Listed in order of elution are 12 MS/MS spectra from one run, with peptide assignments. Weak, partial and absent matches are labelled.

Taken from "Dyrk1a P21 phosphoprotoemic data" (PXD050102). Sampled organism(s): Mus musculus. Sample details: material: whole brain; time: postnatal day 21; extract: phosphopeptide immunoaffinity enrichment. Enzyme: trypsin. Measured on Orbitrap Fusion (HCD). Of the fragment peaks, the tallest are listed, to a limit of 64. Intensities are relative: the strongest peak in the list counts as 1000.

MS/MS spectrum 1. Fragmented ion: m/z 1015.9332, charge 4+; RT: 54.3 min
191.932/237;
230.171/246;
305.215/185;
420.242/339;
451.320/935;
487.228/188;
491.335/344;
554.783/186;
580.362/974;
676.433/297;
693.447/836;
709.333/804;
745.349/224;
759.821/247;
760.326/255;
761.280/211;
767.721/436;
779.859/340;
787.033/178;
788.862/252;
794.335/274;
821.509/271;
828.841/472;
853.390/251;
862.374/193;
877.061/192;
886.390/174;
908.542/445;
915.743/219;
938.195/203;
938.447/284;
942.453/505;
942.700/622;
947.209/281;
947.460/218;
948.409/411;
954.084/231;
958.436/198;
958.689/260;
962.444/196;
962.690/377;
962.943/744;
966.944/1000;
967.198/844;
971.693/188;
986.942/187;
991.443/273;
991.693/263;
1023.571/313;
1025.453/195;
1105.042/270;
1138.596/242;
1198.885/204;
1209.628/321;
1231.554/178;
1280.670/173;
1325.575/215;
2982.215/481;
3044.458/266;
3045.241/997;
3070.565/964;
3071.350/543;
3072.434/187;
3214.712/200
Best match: (tmtpro)-DSSDSGVRS(ph)NES(ph)S(ph)PNHSLHNEAADDSQLEK(tmtpro)
Confidence in the match: more likely than not, 70%
Other candidates: (tmtpro)-DSSDSGVRS(ph)NES(ph)SPNHS(ph)LHNEAADDSQLEK(tmtpro) [less likely, 20%]
Too few site-determining ions to place the modification firmly.
Marked peaks (first sequence): 451.320 is y1, 580.362 is y2, 693.447 is y3, 821.509 is y4, 908.542 is y5, 1023.571 is y6, 1138.596 is y7, 1209.628 is y8, 1280.670 is y9, 1105.042 is y17++, 420.242 is b1, 709.333 is b4, 853.390 is b6, 554.783 is b8++, 759.821 is b11++, 676.433 is y3-NH3, 794.335 is b12-H3PO4++, 991.443 is parent-H3PO4++++, 305.215 is whole tag, 760.326 is b11++ iso1, 991.693 is parent-H3PO4++++ iso1

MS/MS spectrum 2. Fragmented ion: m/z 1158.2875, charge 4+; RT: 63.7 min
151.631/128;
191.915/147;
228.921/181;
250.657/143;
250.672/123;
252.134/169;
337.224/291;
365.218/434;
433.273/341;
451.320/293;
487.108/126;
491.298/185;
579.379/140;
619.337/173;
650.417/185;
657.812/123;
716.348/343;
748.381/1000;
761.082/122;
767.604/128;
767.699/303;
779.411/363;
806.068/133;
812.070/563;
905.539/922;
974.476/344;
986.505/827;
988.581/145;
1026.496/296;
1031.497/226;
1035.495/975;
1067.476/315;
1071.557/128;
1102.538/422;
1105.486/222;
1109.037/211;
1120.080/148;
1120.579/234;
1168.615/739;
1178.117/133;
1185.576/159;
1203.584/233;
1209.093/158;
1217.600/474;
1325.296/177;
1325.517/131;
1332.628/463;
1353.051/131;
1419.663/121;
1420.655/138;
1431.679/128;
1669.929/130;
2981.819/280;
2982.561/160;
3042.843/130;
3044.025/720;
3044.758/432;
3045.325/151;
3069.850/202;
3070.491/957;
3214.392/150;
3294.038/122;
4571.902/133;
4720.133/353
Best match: (tmtpro)-QGEEPEGATESTGNQESC(cam)PPGIPDTGSASRPDT(ph)PGTAQK(tmtpro) picked at isotope +1
Confidence in the match: about even, 60%
Other candidates: (tmtpro)-QGEEPEGATESTGN(deam)QESC(cam)PPGIPDTGSASRPDT(ph)PGTAQK(tmtpro) [less likely, 10%]; (tmtpro)-QGEEPEGATESTGNQESC(cam)PPGIPDTGS(ph)ASRPDTPGTAQK(tmtpro) picked at isotope +1 [less likely, 5%]
Marked peaks (first sequence): 451.320 is y1, 579.379 is y2, 650.417 is y3, 905.539 is y6, 1035.495 is y17++, 1217.600 is y21++, 812.070 is y21+++, 433.273 is b1, 619.337 is b3, 748.381 is b4, 974.476 is b6, 1031.497 is b7, 1102.538 is b8, 1203.584 is b9, 1332.628 is b10, 1419.663 is b11, 988.581 is y7-H3PO4, 986.505 is y17-H3PO4++, 1026.496 is y17-H2O++, 1071.557 is y19-H3PO4++, 1120.080 is y20-H3PO4++, 1168.615 is y21-H3PO4++, 1209.093 is y21-NH3++, 1185.576 is b9-H2O, 252.134 is internal-PPG, 365.218 is internal-PPGI, 1120.579 is y20-H3PO4++ iso1, 1420.655 is b11 iso1

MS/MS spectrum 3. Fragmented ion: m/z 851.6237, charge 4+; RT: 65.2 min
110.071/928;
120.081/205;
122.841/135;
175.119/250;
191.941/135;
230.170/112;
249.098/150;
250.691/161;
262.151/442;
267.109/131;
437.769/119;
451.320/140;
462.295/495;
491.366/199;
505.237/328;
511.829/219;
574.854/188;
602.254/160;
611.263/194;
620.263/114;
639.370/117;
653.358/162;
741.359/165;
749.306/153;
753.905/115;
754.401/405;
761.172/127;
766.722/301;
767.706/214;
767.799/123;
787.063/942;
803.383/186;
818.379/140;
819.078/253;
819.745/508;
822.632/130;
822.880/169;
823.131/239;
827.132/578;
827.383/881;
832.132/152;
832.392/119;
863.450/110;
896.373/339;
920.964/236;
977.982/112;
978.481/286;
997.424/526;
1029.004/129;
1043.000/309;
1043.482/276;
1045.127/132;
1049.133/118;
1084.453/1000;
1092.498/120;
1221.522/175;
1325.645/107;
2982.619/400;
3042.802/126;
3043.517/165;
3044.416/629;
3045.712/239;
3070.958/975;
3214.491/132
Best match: (tmtpro)-AK(tmtpro)DVGS(ph)EN(deam)DFADDEHSTFEDNESR
Confidence in the match: highly likely, 90%
Protein: Sodium channel protein type 1 subunit alpha (Scn1a, A2APX8); Order not fixed by the main ion series: A1-D3, G5-D9, F10-E14, N21-E22
Marked peaks: 175.119 is y1, 262.151 is y2, 505.237 is y4, 620.263 is y5, 749.306 is y6, 896.373 is y7, 997.424 is y8, 1084.453 is y9, 1221.522 is y10, 611.263 is y10++, 462.295 is b3++, 511.829 is b4++, 803.383 is b9++, 602.254 is y5-H2O, 574.854 is b6-H3PO4++, 639.370 is b7-H3PO4++, 754.401 is b9-H3PO4++, 863.450 is b11-H3PO4++, 920.964 is b12-H3PO4++, 978.481 is b13-H3PO4++, 1043.000 is b14-H3PO4++, 827.132 is parent-H3PO4++++, 249.098 is internal-EH-H2O, 267.109 is internal-EH, 110.071 is imm. H, 120.081 is imm. F, 827.383 is parent-H3PO4++++ iso1

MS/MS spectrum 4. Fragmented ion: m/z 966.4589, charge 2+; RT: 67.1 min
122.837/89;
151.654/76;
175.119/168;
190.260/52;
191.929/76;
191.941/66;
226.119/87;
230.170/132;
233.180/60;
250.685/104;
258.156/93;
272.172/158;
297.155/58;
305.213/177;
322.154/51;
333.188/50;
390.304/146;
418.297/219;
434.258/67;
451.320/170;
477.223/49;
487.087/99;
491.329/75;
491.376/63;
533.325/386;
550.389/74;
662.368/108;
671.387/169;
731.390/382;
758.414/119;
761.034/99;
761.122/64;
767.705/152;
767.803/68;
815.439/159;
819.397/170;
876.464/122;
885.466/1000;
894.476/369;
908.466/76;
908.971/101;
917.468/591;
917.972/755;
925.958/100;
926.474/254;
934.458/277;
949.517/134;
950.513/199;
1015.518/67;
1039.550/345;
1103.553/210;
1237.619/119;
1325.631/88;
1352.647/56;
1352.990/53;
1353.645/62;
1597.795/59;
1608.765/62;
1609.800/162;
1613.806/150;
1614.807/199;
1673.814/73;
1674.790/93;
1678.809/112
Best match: (tmtpro)-IDES(ph)PTM(ox)SPQLSAR
Confidence in the match: almost certain, 99%
Protein: Active breakpoint cluster region-related protein (Abr, Q5SSL4); Specificity: one end was not made by the enzyme; Order not fixed by the main ion series: P5-M7, P9-L11, S12-A13
Marked peaks: 175.119 is y1, 333.188 is y3, 671.387 is y6, 758.414 is y7, 1103.553 is y10, 418.297 is b1, 533.325 is b2, 662.368 is b3, 1039.550 is y10-CH4SO, 731.390 is b4-H3PO4, 390.304 is a1, 917.468 is parent-H3PO4++, 934.458 is parent-CH4SO++, 305.213 is whole tag, 917.972 is parent-H3PO4++ iso1

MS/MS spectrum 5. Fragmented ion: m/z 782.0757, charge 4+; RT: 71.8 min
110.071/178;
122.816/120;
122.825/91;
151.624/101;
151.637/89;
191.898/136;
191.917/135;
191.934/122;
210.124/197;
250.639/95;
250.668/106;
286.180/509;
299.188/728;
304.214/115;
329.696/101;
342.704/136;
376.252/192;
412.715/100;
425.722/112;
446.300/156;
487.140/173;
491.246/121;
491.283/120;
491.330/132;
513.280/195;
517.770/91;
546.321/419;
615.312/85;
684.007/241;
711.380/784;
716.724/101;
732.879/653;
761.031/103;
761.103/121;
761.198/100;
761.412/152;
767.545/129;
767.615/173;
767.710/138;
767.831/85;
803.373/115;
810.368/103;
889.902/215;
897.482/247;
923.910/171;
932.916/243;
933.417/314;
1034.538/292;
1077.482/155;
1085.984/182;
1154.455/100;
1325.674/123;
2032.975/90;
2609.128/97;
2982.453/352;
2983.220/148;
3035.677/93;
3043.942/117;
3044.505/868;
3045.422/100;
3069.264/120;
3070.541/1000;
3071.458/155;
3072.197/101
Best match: (tmtpro)-ATS(ph)PS(ph)S(ph)SVSGDFDDGHHSVPTPGPSR
Confidence in the match: less likely, 25%
Other candidates: (tmtpro)-ATS(ph)PS(ph)SS(ph)VSGDFDDGHHSVPTPGPSR [less likely, 20%]; (tmtpro)-ATS(ph)PS(ph)SSVS(ph)GDFDDGHHSVPTPGPSR [less likely, 15%]; (tmtpro)-ATS(ph)PSS(ph)S(ph)VSGDFDDGHHSVPTPGPSR [less likely, 10%]
Too few site-determining ions to place the modification firmly.
Marked peaks (first sequence): 513.280 is y5, 711.380 is y7, 897.482 is y9, 1034.538 is y10, 517.770 is y10++, 803.373 is y15++, 932.916 is y18++, 376.252 is b1, 923.910 is y18-H2O++, 546.321 is b3-H3PO4, 810.368 is b5-H3PO4, 110.071 is imm. H, 933.417 is y18++ iso1

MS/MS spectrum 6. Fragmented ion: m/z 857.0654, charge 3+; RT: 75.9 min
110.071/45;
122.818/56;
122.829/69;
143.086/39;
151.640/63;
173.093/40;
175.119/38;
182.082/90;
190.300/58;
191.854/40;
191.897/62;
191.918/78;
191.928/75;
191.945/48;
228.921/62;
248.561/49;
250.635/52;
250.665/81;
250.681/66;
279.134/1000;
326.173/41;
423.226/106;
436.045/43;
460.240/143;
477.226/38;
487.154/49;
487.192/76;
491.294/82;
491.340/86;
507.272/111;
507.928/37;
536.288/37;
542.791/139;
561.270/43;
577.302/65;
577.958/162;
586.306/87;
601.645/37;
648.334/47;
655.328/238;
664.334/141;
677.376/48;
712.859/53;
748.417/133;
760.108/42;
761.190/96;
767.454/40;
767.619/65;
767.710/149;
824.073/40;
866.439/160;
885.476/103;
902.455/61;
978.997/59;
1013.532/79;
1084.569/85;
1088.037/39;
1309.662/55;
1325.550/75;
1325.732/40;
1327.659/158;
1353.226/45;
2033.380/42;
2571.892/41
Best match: (tmtpro)-ETAAAHQASSS(ph)PPIDAATAEPY
Confidence in the match: about even, 55%
Other candidates: (tmtpro)-ETAAAHQASS(ph)SPPIDAATAEPY [less likely, 20%]; (tmtpro)-ETAAAHQAS(ph)SSPPIDAATAEPY [less likely, 15%]
Too few site-determining ions to place the modification firmly.
Protein: Microtubule-associated protein 1B (Map1b, P14873)
Marked peaks (first sequence): 182.082 is y1, 279.134 is y2, 677.376 is b4, 748.417 is b5, 885.476 is b6, 1013.532 is b7, 507.272 is b7++, 1084.569 is b8, 542.791 is b8++, 586.306 is b9++, 577.302 is b9-H2O++, 1327.659 is b11-H3PO4, 664.334 is b11-H3PO4++, 712.859 is b12-H3PO4++, 173.093 is internal-TA, 326.173 is internal-PID, 423.226 is internal-PPID, 110.071 is imm. H

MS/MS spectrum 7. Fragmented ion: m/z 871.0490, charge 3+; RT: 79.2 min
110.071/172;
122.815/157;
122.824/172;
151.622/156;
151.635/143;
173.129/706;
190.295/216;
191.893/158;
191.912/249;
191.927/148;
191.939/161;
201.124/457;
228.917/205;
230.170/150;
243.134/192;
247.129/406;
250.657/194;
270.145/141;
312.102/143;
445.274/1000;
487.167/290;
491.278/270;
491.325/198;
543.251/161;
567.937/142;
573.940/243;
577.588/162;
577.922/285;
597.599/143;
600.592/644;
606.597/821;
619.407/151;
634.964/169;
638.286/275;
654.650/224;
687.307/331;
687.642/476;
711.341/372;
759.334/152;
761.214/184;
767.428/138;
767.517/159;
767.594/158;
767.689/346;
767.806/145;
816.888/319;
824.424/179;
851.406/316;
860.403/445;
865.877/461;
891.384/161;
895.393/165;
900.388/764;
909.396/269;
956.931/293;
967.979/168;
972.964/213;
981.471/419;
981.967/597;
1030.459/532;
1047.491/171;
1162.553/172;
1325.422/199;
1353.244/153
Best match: (tmtpro)-AS(ph)PALGSGHHDGSGDSLEMSSLD
Confidence in the match: highly likely, 90%
Specificity: one end was not made by the enzyme; Order not fixed by the main ion series: A1-S2, P3-A4, G6-H9, H10-D15, L17-E18, M19-S21, L22-D23
Marked peaks: 247.129 is y2, 543.251 is b2, 711.341 is b4, 824.424 is b5, 1162.553 is b9, 865.877 is b15++, 909.396 is b16++, 1030.459 is b18++, 445.274 is b2-H3PO4, 816.888 is b15-H3PO4++, 860.403 is b16-H3PO4++, 900.388 is b16-H2O++, 956.931 is b17-H2O++, 981.471 is b18-H3PO4++, 110.071 is imm. H, 981.967 is b18-H3PO4++ iso1

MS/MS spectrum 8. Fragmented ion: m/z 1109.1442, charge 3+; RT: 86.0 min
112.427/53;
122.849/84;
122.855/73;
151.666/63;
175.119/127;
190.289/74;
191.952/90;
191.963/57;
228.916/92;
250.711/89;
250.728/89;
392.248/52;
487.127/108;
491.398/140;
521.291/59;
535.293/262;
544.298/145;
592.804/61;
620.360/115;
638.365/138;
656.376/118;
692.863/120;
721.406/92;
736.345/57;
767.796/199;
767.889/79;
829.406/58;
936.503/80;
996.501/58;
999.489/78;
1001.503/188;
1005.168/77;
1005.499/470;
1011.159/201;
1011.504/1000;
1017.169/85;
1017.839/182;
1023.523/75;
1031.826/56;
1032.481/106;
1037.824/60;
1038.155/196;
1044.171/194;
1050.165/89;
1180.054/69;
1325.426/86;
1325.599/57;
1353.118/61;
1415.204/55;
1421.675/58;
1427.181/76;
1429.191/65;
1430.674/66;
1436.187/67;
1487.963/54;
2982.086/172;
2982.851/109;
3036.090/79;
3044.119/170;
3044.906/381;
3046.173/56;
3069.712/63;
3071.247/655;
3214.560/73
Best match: (tmtpro)-SEVTSQSGLS(ph)NSS(ph)DSLDSSTRPPS(ph)VTR
Confidence in the match: less likely, 15%
Other candidates: (tmtpro)-SEVTSQSGLS(ph)NS(ph)SDSLDSSTRPPS(ph)VTR [less likely, 10%]; (tmtpro)-SEVTSQSGLSNS(ph)S(ph)DSLDSSTRPPS(ph)VTR [less likely, 10%]; (tmtpro)-SEVTSQSGLS(ph)NSS(ph)DSLDSSTRPPSVT(ph)R [less likely, 10%]
Too few site-determining ions to place the modification firmly.
Marked peaks (first sequence): 175.119 is y1, 736.345 is y6, 392.248 is b1, 521.291 is b2, 620.360 is b3, 721.406 is b4, 936.503 is b6, 1023.523 is b7, 638.365 is y6-H3PO4, 535.293 is y10-H3PO4++, 592.804 is y11-H3PO4++, 692.863 is y13-H3PO4++

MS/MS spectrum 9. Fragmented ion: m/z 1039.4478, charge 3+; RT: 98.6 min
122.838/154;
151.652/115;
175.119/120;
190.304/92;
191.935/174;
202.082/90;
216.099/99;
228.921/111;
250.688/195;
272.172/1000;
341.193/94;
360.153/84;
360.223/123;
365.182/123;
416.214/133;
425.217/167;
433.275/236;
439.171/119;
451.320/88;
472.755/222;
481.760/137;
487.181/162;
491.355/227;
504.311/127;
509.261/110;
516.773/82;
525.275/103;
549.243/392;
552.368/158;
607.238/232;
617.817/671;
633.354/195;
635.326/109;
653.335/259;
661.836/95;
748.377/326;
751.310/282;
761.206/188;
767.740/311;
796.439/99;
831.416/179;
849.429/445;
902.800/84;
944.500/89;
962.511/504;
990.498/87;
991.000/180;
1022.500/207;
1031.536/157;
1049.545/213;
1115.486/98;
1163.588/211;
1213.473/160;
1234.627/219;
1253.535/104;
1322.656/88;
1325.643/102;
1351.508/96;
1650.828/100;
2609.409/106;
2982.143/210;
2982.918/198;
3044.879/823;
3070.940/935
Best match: (tmtpro)-QAEDTISNASSQLSS(ph)PPTS(ph)PQSS(ph)PR
Confidence in the match: more likely than not, 70%
Other candidates: (tmtpro)-QAEDTISNASSQLS(ph)SPPTS(ph)PQSS(ph)PR [less likely, 10%]; (tmtpro)-QAEDTISNASSQLSS(ph)PPT(ph)SPQSS(ph)PR [less likely, 5%]; (tmtpro)-QAEDTISNASS(ph)QLSSPPTS(ph)PQSS(ph)PR [less likely, 5%]
Too few site-determining ions to place the modification firmly.
Protein: Rap guanine nucleotide exchange factor 2 (Rapgef2, Q8CHG7)
Marked peaks (first sequence): 175.119 is y1, 272.172 is y2, 439.171 is y3, 751.310 is y6, 1213.473 is y10, 607.238 is y10++, 433.275 is b1, 504.311 is b2, 633.354 is b3, 748.377 is b4, 849.429 is b5, 962.511 is b6, 1049.545 is b7, 1163.588 is b8, 1234.627 is b9, 341.193 is y3-H3PO4, 653.335 is y6-H3PO4, 1115.486 is y10-H3PO4, 831.416 is b5-H2O, 944.500 is b6-H2O, 1031.536 is b7-H2O, 360.153 is internal-SNAS, 416.214 is internal-TISN

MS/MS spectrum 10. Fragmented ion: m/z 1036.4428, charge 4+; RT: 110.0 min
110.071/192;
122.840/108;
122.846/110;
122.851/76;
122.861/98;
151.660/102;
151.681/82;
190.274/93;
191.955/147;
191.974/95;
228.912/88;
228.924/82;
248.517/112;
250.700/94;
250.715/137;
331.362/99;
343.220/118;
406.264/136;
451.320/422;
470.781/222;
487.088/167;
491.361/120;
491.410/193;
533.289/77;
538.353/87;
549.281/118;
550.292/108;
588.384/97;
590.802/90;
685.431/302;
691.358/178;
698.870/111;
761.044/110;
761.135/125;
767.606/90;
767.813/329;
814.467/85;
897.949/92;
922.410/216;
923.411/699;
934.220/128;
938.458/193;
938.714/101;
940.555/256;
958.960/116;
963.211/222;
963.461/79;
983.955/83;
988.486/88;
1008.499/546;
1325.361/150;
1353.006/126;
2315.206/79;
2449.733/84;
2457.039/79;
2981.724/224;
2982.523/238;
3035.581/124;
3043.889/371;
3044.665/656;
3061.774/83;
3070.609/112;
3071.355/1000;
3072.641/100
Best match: (tmtpro)-TPS(ph)ELHNDNFS(ph)LS(ph)T(ph)IAEGSHPNDDPSAPHK(tmtpro)
Confidence in the match: about even, 40%
Other candidates: (tmtpro)-TPS(ph)ELHNDNFS(ph)LS(ph)TIAEGS(ph)HPNDDPSAPHK(tmtpro) [less likely, 20%]; (tmtpro)-TPS(ph)ELHNDNFS(ph)LST(ph)IAEGS(ph)HPNDDPSAPHK(tmtpro) [less likely, 10%]; (tmtpro)-TPS(ph)ELHNDNFSLS(ph)T(ph)IAEGS(ph)HPNDDPSAPHK(tmtpro) [less likely, 10%]
Too few site-determining ions to place the modification firmly.
Marked peaks (first sequence): 451.320 is y1, 588.384 is y2, 685.431 is y3, 343.220 is y3++, 940.555 is y6, 470.781 is y6++, 691.358 is y10++, 988.486 is y16++, 406.264 is b1, 814.467 is b5-H3PO4, 533.289 is b7-H3PO4++, 590.802 is b8-H3PO4++, 110.071 is imm. H

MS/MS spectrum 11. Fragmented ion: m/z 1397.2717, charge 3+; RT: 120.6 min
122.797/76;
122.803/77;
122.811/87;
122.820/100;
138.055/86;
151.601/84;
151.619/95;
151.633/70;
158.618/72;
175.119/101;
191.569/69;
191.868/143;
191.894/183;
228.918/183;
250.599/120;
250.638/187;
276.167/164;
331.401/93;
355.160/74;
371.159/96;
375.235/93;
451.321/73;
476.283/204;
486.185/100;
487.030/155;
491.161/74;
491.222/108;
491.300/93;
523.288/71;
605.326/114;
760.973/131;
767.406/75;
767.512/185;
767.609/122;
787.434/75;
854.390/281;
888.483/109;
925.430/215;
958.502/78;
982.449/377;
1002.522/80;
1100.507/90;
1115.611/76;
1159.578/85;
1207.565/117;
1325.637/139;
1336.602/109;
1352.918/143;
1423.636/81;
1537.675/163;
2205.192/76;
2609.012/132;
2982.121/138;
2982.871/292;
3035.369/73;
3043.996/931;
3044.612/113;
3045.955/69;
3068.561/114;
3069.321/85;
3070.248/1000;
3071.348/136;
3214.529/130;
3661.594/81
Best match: (tmtpro)-SMSEDAGPQESNPSADDFTSESTSDVLNTS(ph)LETVTR picked at isotope +1
Confidence in the match: highly likely, 85%
Protein: Late secretory pathway protein AVL9 homolog (Avl9, Q80U56); Order not fixed by the main ion series: S1-M2, S3-D5, P8-Q9, P13-L27, N28-L31
Marked peaks: 175.119 is y1, 276.167 is y2, 375.235 is y3, 476.283 is y4, 605.326 is y5, 1100.507 is y9, 523.288 is b2, 854.390 is b5, 925.430 is b6, 982.449 is b7, 1207.565 is b9, 1336.602 is b10, 1423.636 is b11, 1537.675 is b12, 787.434 is y7-H3PO4, 888.483 is y8-H3PO4, 1002.522 is y9-H3PO4, 1115.611 is y10-H3PO4, 3071.348 is b27-H2O, 355.160 is internal-PQE, 371.159 is internal-PSAD, 486.185 is internal-PSADD

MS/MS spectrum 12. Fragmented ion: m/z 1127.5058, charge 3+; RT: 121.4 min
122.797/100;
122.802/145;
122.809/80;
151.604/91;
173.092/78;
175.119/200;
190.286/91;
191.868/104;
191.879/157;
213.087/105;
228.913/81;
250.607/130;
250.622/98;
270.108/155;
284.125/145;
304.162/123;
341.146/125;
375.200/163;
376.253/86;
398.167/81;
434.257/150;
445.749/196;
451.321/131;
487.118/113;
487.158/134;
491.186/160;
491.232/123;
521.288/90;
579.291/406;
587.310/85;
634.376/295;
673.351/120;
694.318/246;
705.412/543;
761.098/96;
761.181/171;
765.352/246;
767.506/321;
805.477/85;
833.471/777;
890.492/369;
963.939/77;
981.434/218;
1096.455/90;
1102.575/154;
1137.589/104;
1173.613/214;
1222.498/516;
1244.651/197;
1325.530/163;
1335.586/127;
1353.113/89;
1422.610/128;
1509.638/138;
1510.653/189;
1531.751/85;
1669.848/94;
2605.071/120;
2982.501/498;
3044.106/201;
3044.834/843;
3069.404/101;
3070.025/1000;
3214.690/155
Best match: (tmtpro)-ESLAQGPDAATADELS(ph)SLGSDSEAN(deam)GFAER
Confidence in the match: highly likely, 90%
Protein: TBC1 domain family member 10A (Tbc1d10a, P58802); Order not fixed by the main ion series: P7-D8, T11-D13, E14-S20, S22-E23, G26-F27
Marked peaks: 175.119 is y1, 304.162 is y2, 375.200 is y3, 579.291 is y5, 694.318 is y6, 765.352 is y7, 981.434 is y9, 1096.455 is y10, 434.257 is b1, 521.288 is b2, 634.376 is b3, 705.412 is b4, 833.471 is b5, 890.492 is b6, 1102.575 is b8, 1173.613 is b9, 1244.651 is b10, 1531.751 is b13, 1222.498 is y12-H2O, 1335.586 is y13-H2O, 1422.610 is y14-H2O, 1509.638 is y15-H3PO4, 805.477 is a5, 173.092 is internal-AT, 213.087 is internal-PD, 270.108 is internal-GPD, 284.125 is internal-PDA, 341.146 is internal-GPDA, 398.167 is internal-QGPD, 1510.653 is y15-H3PO4 iso1